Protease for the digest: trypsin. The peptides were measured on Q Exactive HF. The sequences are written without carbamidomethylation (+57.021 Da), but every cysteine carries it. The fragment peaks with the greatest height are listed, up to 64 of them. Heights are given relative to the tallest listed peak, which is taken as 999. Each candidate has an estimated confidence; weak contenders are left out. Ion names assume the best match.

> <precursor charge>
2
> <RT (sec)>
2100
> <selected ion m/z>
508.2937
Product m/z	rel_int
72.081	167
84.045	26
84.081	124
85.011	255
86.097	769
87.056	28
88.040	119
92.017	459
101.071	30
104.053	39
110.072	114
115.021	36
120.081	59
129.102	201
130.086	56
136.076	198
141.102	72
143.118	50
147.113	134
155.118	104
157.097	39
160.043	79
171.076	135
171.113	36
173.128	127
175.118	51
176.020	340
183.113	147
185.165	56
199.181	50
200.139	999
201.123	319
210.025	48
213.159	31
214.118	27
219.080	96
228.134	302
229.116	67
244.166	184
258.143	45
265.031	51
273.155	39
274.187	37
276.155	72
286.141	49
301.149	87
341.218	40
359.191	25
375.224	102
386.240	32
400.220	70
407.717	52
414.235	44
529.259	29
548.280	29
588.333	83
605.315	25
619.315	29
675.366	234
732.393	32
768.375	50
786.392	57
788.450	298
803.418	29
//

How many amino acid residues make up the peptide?
10 amino acid residues.

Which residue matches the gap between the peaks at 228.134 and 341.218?
Difference 113.084, in line with leucine or isoleucine (L/I) (residue mass 113.084).

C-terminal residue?
It is lysine (K).

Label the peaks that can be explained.
147.113: y1, 276.155: y2, 375.224: y3, 588.333: y6, 675.366: y7, 788.450: y8, 228.134: b2, 341.218: b3, 129.102: y1-H2O, 130.086: y1-NH3, 258.143: y2-H2O, 87.056: a1, 200.139: a2, 157.097: internal-GV, 173.128: internal-IS-CO, 183.113: internal-IS-H2O, 201.123: internal-IS, 214.118: internal-GGV, 229.116: internal-VE, 301.149: internal-SGGV, 72.081: imm. V, 84.045: imm. E-H2O, 84.081: imm. K-NH3, 86.097: imm. L/I

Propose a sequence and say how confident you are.
- NIISGGVVEK: confident

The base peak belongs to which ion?
m/z 200.139 is a2: the first 2 residues (NI), charge 1+, minus CO.